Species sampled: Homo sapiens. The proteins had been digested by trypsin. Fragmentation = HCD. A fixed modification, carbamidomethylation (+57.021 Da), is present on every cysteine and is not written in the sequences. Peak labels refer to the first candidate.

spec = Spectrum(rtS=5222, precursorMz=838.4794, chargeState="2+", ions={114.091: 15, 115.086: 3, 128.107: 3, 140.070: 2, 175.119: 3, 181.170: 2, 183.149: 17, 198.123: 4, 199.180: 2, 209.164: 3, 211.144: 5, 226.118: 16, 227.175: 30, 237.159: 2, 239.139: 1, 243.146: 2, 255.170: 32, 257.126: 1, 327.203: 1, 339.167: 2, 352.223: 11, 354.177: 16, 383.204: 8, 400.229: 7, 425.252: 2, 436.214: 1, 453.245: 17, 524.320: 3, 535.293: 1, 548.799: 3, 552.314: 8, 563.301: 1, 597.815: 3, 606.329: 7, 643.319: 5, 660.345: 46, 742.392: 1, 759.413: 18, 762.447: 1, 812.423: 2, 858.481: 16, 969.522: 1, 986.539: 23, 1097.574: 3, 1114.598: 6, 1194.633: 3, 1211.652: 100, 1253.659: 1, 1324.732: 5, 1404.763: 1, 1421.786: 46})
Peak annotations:
114.09,a1
175.12,y1
183.15,internal LP-CO
198.12,internal PQ-CO
211.14,internal LP
226.12,internal PQ
227.18,a2
237.16,b2-H2O
255.17,b2
257.13,internal QQ
327.20,internal QVV
352.22,b3
354.18,internal PQQ
383.20,y3-NH3
400.23,y3
453.25,internal PQQV
552.31,internal PQQVV
597.82,y10-NH3²⁺
606.33,y10²⁺
643.32,y5-NH3
660.35,y5
742.39,y6-NH3
759.41,y6
858.48,y7
969.52,y8-NH3
986.54,y8
1097.57,y9-NH3
1114.60,y9
1194.63,y10-NH3
1211.65,y10
1324.73,y11
1404.76,y12-NH3
1421.79,y12
Suggested sequence: (ac)-VLPIPQQVVPYPQR
Confidence: 99%
Chemical formula: C79H126N20O20; Monoisotopic mass: 1674.9457 Da; Share of listed intensity explained: 93%; Protein match: Beta-casein (CSN2, P05814); Organism: Homo sapiens; Precursor neutral mass: 1674.944 Da